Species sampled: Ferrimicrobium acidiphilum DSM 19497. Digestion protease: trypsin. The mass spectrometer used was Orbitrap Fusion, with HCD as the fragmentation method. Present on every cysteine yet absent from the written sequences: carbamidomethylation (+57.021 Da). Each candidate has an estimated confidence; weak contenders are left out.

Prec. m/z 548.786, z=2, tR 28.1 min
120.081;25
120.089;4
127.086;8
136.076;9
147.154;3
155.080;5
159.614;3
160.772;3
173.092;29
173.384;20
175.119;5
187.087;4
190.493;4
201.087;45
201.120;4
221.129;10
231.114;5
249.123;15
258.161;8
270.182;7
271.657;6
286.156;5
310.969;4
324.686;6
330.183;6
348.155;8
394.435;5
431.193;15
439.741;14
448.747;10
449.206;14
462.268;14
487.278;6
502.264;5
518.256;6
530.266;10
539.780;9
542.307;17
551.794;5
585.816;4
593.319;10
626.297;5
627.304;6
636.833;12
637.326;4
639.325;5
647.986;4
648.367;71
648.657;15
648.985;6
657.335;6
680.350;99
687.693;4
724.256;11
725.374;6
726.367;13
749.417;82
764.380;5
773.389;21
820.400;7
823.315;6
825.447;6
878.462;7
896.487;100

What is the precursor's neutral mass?
1095.557 Da. Working: subtract the proton mass 1.00728 from the m/z, then multiply by 2.

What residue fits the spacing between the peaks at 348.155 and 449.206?
gap=101.051; residue=threonine (T); residue mass=101.048

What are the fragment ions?
175.119 (y(1)), 462.268 (y(4)), 648.367 (y(6)), 324.686 (y(6)^2), 749.417 (y(7)), 896.487 (y(8)), 448.747 (y(8)^2), 201.087 (b(2)), 348.155 (b(3)), 449.206 (b(4)), 878.462 (y(8)-H2O), 439.741 (y(8)-H2O^2), 431.193 (b(4)-H2O), 530.266 (b(5)-H2O), 173.092 (a(2)), 539.780 (prec-H2O^2), 221.129 (internal FT-CO), 231.114 (internal FT-H2O), 249.123 (internal FT), 120.081 (immonium F)

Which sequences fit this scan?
{"AEFTVSSLSR": 0.98}

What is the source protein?
Protein translocase subunit SecA (secA, A0A0D8FVV7), residues 667 to 676.